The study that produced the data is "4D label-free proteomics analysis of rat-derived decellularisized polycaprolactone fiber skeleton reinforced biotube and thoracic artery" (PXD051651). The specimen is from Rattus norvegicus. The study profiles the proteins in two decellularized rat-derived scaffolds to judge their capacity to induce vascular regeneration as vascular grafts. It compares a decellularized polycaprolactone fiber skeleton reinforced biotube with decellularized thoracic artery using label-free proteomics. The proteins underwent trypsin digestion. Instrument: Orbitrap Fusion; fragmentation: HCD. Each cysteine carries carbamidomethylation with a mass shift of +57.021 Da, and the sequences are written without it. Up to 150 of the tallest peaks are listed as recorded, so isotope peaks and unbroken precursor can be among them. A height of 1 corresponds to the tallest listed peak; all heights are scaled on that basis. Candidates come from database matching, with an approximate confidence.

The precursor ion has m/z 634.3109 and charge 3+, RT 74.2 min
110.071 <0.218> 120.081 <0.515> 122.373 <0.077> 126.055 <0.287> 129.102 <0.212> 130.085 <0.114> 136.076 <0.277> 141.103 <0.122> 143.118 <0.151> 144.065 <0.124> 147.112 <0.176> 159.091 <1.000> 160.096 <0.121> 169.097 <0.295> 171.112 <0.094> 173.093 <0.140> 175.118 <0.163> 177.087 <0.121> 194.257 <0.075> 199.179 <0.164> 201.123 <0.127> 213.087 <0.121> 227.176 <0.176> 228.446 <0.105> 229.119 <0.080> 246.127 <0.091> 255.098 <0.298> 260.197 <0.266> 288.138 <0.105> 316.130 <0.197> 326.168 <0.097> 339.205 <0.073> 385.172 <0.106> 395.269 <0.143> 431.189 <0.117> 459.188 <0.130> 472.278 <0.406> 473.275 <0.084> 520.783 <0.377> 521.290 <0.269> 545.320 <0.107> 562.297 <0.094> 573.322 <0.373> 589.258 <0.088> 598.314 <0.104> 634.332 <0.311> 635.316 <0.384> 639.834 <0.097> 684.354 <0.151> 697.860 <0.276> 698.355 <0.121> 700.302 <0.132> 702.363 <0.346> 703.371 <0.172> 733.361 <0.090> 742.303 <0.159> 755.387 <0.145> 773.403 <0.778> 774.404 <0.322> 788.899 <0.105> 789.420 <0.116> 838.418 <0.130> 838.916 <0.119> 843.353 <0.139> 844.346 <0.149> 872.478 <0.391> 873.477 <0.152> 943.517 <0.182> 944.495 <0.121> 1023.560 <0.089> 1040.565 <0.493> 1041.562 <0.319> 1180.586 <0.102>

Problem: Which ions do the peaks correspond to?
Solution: 129.102 = y(1)-H2O | 130.085 = y(1)-NH3 | 141.103 = internal-PA-CO | 143.118 = internal-AV-CO | 144.065 = b(1) | 147.112 = y(1) | 159.091 = W immonium | 160.096 = W immonium 13C | 169.097 = internal-PA | 171.112 = internal-AV | 173.093 = internal-TA | 201.123 = internal-DI-CO | 213.087 = internal-PD | 229.119 = internal-DI | 255.098 = b(2)-H2O | 260.197 = y(2) | 316.130 = internal-EW | 339.205 = internal-PAVA | 431.189 = a(3) | 459.188 = b(3) | 472.278 = y(4) | 520.783 = y(10)^2 | 521.290 = y(10)^2 13C | 562.297 = y(11)-H2O^2 | 573.322 = y(5) | 598.314 = y(12)-NH3^2 | 684.354 = y(6)-H2O | 702.363 = y(6) | 703.371 = y(6) 13C | 742.303 = b(6)-H2O | 755.387 = y(7)-H2O | 773.403 = y(7) | 774.404 = y(7) 13C | 843.353 = b(7)-H2O | 872.478 = y(8) | 873.477 = y(8) 13C | 943.517 = y(9) | 1040.565 = y(10) | 1041.562 = y(10) 13C

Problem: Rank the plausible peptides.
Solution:
1) [Acetyl]-TEWETATPAVAETPDIK [99%]

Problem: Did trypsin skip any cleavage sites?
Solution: No missed sites.

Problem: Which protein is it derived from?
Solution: Small ribosomal subunit protein uS7 (Rps5, P24050), residues 2 to 18.

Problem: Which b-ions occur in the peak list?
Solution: b1 and b3.